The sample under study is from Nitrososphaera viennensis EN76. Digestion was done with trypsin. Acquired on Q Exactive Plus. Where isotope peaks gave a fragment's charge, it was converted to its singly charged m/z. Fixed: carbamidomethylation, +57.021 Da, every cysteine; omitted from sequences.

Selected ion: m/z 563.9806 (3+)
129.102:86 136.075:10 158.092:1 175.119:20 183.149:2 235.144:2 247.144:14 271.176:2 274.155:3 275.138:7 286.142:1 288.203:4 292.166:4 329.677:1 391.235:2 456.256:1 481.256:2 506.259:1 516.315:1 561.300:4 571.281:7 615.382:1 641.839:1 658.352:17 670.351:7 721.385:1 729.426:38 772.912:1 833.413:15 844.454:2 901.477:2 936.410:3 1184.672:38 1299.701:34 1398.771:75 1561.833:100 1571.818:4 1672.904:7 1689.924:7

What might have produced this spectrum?
KYVDALRDPSSGILR
ID confidence: very high, 99%

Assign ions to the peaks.
175.119 y1, 288.203 y2, 729.426 y7, 844.454 y8, 1184.672 y11, 1299.701 y12, 1398.771 y13, 1561.833 y14, 292.166 b2, 391.235 b3, 506.259 b4, 481.256 b8++, 158.092 y1-NH3, 271.176 y2-NH3, 641.839 y12-NH3++, 772.912 y14-NH3++, 274.155 b2-H2O, 275.138 b2-NH3, 1689.924 prec, 286.142 int VDA, 456.256 int DALR, 136.075 imm(Y)

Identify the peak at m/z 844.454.
mz=844.454; ion=y8; description=the last 8 residues (DPSSGILR), charge 1+

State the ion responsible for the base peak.
The identity of the m/z 1561.833 peak is y14: the last 14 residues (YVDALRDPSSGILR), charge 1+.

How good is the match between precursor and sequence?
The calculated m/z comes out at 563.9809, for an error of -0.6 ppm.